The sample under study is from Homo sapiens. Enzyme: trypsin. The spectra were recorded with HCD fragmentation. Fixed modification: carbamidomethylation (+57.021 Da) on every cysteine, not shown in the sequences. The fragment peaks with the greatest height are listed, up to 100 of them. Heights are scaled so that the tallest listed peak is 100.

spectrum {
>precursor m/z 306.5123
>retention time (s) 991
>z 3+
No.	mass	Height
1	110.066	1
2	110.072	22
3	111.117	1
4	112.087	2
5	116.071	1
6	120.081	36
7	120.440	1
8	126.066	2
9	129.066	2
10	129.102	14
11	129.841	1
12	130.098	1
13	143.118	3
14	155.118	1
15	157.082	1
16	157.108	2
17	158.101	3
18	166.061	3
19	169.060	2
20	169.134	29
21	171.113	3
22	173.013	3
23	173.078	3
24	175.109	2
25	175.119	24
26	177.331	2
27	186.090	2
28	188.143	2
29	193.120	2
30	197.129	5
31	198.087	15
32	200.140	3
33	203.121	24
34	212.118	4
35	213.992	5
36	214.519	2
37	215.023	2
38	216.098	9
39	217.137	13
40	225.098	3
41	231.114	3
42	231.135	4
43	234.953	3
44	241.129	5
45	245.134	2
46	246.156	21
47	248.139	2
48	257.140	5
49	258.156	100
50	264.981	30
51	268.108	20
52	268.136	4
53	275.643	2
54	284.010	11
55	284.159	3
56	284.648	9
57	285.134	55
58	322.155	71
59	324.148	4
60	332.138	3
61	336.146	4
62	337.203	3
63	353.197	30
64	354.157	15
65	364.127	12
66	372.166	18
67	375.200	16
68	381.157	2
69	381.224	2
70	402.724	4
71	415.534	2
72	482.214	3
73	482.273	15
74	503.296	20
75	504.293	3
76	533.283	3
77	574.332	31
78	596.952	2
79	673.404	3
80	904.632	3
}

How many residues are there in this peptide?
Residues: 8.

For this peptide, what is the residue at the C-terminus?
Arginine (R).

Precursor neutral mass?
916.515 Da, which is the difference m/z − 1.00728 multiplied by 3.

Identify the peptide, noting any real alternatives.
LMVAKEAR
How sure: very strong

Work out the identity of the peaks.
mz,ion
574.332,y5
175.119,y1
246.156,y2
503.296,y4
375.200,y3
217.137,a2
402.724,y7++
337.203,y6++
673.404,y6
245.134,b2
112.087,imm R-NH3
157.108,y1-H2O

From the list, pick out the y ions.
y1, y2, y3, y4, y5, y6 and y7.